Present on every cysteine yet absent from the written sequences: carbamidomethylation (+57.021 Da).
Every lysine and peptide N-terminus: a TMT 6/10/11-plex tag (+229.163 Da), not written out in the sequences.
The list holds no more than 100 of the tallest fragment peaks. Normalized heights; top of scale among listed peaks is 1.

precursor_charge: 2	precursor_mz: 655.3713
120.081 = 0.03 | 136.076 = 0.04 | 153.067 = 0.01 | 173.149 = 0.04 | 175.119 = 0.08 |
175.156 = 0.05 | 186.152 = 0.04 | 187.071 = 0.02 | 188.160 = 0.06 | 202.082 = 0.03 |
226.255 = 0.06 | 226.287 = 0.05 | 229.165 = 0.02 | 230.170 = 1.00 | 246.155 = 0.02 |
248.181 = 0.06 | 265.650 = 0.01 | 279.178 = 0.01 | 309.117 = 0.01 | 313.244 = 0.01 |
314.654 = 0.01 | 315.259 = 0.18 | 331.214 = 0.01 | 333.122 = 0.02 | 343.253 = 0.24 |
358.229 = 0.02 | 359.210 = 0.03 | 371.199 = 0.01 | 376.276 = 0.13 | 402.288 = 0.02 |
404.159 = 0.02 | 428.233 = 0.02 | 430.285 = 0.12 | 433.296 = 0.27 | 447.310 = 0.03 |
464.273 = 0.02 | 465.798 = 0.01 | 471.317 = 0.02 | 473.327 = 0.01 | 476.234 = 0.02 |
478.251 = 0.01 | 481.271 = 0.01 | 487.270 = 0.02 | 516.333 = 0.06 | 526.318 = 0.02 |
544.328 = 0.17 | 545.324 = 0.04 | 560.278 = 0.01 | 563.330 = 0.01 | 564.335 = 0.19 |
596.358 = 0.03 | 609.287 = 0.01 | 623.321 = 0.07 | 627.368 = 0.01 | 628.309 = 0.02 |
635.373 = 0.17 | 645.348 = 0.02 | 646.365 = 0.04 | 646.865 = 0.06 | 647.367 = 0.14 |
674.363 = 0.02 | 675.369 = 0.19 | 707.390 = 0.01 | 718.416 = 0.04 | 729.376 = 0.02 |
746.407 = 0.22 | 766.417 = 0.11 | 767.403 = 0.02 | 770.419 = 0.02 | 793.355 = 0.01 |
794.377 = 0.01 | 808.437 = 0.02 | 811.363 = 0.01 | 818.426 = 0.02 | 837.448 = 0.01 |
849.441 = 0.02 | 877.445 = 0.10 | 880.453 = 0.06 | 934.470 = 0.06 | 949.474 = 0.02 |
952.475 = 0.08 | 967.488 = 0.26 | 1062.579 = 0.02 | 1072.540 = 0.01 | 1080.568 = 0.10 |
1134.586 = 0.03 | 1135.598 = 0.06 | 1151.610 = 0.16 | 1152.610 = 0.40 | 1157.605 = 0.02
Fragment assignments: 376.276 y1; 433.296 y2; 564.335 y3; 635.373 y4; 766.417 y5; 880.453 y6; 967.488 y7; 343.253 b1; 430.285 b2; 544.328 b3; 675.369 b4; 746.407 b5; 877.445 b6; 934.470 b7; 949.474 y7-18; 526.318 b3-18; 729.376 b5-17; 315.259 a1; 402.288 a2; 516.333 a3; 718.416 a5; 646.365 precursor-18^2; 202.082 internal SN; 333.122 internal SNM; 404.159 internal SNMA; 230.170 tag ion; 646.865 precursor-18^2 isotope
Proposed peptide: LSNMAMGK
Match confidence: confident
Modified residues: only the fixed ones
Monoisotopic mass: 1308.7300 Da
Precursor error: -1.5 ppm
Intensity explained: 63%
Protein: ATP-binding cassette sub-family C member 4 (ABCC4, O15439)
Protein positions: 181-188
Species: Homo sapiens
Precursor neutral mass: 1308.728 Da

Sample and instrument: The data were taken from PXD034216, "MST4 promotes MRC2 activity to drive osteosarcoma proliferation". The sample analysed here came from Homo sapiens. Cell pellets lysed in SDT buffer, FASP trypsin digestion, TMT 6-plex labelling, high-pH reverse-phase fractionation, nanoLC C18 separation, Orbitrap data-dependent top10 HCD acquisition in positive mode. The protease used was trypsin. For these measurements the instrument was Orbitrap Fusion and fragmentation was done by HCD.